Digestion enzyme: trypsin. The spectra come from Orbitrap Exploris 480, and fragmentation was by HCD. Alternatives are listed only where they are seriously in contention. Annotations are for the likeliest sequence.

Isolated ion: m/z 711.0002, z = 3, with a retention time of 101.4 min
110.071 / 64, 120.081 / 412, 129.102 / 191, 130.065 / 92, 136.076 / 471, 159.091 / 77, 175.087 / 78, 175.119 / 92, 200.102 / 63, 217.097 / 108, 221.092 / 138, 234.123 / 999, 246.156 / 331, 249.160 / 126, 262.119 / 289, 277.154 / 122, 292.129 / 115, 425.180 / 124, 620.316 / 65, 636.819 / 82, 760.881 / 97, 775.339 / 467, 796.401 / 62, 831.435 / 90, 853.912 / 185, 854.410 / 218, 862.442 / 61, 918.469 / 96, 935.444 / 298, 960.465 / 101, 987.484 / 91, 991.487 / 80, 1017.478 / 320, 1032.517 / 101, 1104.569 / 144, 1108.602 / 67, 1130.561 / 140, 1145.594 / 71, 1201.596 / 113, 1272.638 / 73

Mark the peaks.
234.123 is a2, 136.076 is immonium Y, 775.339 is y7, 120.081 is immonium F, 246.156 is y2, 1017.478 is y10, 935.444 is y18++, 262.119 is b2, 854.410 is y17++ iso1, 853.912 is y17++, 1130.561 is y11, 425.180 is b3, 1201.596 is y12, 960.465 is y9, 760.881 is y15++, 175.119 is y1, 636.819 is y13++, 1272.638 is y13, 796.401 is y16++

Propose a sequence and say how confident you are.
NFYDATFAALGGKPGEMDAR - almost certain, 99%

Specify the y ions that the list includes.
y1, y2, y7, y9, y10, y11, y12, y13, y15, y16, y17 and y18.